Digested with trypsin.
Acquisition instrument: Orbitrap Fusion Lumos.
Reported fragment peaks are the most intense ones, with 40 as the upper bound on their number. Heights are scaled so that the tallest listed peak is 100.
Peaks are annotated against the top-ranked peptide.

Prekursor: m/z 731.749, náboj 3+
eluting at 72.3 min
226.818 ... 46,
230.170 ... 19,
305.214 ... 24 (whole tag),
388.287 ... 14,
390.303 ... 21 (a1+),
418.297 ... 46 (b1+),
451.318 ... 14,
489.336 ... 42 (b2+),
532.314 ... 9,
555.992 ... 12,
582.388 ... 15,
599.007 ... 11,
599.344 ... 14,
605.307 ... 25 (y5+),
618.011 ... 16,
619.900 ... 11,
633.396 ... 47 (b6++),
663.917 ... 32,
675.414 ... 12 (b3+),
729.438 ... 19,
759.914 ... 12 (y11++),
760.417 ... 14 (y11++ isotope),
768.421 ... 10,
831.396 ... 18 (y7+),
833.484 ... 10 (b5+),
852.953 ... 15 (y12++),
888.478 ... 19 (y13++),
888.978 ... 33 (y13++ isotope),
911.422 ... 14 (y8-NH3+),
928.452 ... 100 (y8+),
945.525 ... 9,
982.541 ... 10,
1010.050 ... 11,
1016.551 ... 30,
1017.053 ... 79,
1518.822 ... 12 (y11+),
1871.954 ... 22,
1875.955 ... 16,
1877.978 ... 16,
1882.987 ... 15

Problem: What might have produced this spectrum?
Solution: [TMTpro]-LAWGTK[TMTpro]PPEMGLER, firm, 99%